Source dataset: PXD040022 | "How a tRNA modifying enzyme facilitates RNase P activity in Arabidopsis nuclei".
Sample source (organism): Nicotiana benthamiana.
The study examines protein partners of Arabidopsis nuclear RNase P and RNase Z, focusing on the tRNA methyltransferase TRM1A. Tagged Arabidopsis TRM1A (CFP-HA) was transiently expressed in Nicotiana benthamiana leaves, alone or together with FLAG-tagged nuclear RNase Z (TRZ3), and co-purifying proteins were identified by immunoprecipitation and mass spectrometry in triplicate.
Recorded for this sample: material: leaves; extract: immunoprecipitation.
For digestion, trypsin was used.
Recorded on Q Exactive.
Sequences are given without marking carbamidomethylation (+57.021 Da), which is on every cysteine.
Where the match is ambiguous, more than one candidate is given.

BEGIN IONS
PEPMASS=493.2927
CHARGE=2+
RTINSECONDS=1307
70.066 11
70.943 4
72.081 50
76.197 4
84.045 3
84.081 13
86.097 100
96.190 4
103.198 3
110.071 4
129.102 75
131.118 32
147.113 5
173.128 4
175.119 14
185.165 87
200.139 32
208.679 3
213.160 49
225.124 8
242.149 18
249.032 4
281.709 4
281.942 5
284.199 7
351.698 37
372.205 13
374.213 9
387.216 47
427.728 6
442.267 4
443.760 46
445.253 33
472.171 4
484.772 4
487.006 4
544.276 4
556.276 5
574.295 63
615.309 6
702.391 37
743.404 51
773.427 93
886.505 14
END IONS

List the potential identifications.
VLAKEAAQR [0.98]

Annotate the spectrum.
175.119,y1
374.213,y3
445.253,y4
574.295,y5
702.391,y6
351.698,y6++
773.427,y7
387.216,y7++
886.505,y8
443.760,y8++
213.160,b2
284.199,b3
185.165,a2
200.139,int(AK)
442.267,int(LAKE)
72.081,V immonium
84.045,E-H2O immonium
84.081,K-NH3 immonium
86.097,L/I immonium

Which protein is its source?
60S ribosomal protein L7a (LOC104222388, A0A1U7VZX4, Nicotiana sylvestris), residues 248 to 256 (not unique: other genes encoding it, 4).